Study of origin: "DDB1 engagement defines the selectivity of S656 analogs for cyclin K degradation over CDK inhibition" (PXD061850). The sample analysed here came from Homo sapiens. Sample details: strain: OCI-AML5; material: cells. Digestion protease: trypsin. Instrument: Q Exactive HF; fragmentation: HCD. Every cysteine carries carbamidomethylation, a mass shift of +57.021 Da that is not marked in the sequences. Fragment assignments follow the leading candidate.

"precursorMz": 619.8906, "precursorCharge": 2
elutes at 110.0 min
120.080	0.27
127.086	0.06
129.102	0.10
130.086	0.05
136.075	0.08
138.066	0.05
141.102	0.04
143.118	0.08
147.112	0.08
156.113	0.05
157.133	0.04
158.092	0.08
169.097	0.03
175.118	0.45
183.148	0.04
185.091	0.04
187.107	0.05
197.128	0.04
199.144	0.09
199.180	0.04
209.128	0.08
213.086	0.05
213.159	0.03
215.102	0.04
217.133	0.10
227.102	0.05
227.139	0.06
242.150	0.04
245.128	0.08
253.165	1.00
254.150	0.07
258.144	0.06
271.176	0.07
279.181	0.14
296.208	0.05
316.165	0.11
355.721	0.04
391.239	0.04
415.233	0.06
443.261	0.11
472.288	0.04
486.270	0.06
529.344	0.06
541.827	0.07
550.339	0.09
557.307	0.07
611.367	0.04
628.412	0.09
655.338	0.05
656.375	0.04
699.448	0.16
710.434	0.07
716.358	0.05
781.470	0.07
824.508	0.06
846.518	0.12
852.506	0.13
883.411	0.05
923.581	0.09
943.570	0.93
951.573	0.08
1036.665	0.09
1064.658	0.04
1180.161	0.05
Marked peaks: y1 (175.118), y5 (529.344), y6 (628.412), y7 (699.448), y8 (846.518), y9 (943.570), y9²⁺ (472.288), y10²⁺ (550.339), b2 (296.208), b5 (611.367), b6 (710.434), b6²⁺ (355.721), b7 (781.470), b7²⁺ (391.239), b8 (852.506), b9 (951.573), b10 (1064.658), y1-NH3 (158.092), y2-NH3 (271.176), y10-NH3²⁺ (541.827), b2-NH3 (279.181), a8 (824.508), a9 (923.581), a10 (1036.665), internal VL (213.159), internal PF-CO (217.133), internal AVA (242.150), internal PF (245.128), internal PFA (316.165), internal PFAV (415.233), internal PFAVA (486.270), internal PFAVAA (557.307), F immonium (120.080)
Ranked matches: {"(+26)-IRPFAVAAVLR": "favoured, 75%"}
Precursor neutral mass: 1237.767 Da